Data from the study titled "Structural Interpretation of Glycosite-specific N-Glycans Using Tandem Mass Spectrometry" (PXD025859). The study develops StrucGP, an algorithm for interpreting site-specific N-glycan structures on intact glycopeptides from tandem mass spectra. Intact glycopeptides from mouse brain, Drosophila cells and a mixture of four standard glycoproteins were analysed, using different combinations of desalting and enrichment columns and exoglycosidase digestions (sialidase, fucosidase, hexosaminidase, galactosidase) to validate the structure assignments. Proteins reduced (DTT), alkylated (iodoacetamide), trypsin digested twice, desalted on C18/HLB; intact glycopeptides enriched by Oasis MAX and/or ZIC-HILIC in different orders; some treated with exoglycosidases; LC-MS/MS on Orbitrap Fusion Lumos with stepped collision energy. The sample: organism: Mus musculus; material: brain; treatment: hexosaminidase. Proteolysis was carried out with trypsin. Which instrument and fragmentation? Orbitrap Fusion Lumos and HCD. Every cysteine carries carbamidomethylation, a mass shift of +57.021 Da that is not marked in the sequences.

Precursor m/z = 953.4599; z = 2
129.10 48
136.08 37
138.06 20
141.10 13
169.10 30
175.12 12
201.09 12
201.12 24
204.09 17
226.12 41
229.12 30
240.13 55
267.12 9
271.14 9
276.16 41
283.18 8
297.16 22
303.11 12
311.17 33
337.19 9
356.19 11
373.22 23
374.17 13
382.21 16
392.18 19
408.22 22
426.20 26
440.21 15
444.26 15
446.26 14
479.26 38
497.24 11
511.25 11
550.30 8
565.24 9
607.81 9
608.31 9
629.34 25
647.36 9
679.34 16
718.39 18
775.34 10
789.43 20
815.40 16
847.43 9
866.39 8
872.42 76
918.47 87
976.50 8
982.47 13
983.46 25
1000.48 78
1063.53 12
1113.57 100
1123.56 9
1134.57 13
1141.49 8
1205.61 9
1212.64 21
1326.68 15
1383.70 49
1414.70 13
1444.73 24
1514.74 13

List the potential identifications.
EVYMGNVIQGGEGQAPTR [0.99]

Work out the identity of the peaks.
* 175.12 = y1
* 373.22 = y3
* 444.26 = y4
* 629.34 = y6
* 815.40 = y8
* 872.42 = y9
* 1000.48 = y10
* 1113.57 = y11
* 1212.64 = y12
* 1326.68 = y13
* 1383.70 = y14
* 1514.74 = y15
* 229.12 = b2
* 392.18 = b3
* 356.19 = y3-NH3
* 982.47 = y10-H2O
* 983.46 = y10-NH3
* 374.17 = b3-H2O
* 775.34 = b7-H2O
* 201.12 = a2
* 271.14 = internal-GNV
* 297.16 = internal-QAP
* 303.11 = internal-MGN
* 136.08 = Imm-Y
Likely also present: APAPAAPAAAEPQAEAPAAAASSEQSVAVKE (3+, m/z 953.48): b2 169.10, b3 240.13, y2 276.16, b4 337.19, b5 408.22, y4 446.26, b6 479.26, b8 647.36, b9 718.39, b10 789.43, b11 918.47, y9 976.50, y10 1063.53, y11 1134.57, y12 1205.61, b16 1414.70, y15 1444.73